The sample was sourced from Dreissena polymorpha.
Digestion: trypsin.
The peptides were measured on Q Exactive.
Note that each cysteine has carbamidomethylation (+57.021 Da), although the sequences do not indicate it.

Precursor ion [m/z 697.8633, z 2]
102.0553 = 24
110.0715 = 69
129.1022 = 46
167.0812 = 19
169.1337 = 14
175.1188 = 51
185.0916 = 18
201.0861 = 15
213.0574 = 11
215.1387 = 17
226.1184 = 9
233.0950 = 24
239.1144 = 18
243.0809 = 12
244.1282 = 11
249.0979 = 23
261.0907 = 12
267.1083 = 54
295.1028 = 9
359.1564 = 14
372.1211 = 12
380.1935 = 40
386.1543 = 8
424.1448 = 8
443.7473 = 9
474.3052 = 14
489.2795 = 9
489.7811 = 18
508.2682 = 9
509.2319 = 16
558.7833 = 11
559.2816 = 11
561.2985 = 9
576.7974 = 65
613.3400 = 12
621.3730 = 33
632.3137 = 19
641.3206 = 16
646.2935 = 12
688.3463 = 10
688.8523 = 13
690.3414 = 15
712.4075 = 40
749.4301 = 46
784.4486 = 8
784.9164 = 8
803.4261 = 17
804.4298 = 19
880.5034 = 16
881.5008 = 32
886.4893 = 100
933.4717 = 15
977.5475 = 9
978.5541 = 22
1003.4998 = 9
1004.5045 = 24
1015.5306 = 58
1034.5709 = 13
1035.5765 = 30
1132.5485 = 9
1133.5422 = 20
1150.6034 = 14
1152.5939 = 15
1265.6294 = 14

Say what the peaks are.
- y1, 175.1188
- y4, 474.3052
- y5, 621.3730
- y6, 749.4301
- y7, 886.4893
- y7²⁺, 443.7473
- y8, 1015.5306
- y8²⁺, 508.2682
- y9, 1152.5939
- y9²⁺, 576.7974
- y10²⁺, 641.3206
- b3, 380.1935
- b4, 509.2319
- b5, 646.2935
- y10-H2O²⁺, 632.3137
- a2, 215.1387
- precursor-H2O²⁺, 688.8523
- int(EH-CO), 239.1144
- int(EH-H2O), 249.0979
- int(EH), 267.1083
- immonium E, 102.0553
- immonium H, 110.0715

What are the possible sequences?
IEHEHQFSVIR
Conf.: very strong
Likely co-fragmented peptide: EMEAELEEERK, 2+, precursor 696.82. Ions: b2 261.0907, y4 561.2985, y5 690.3414, y6 803.4261, y8 1003.4998, y9 1132.5485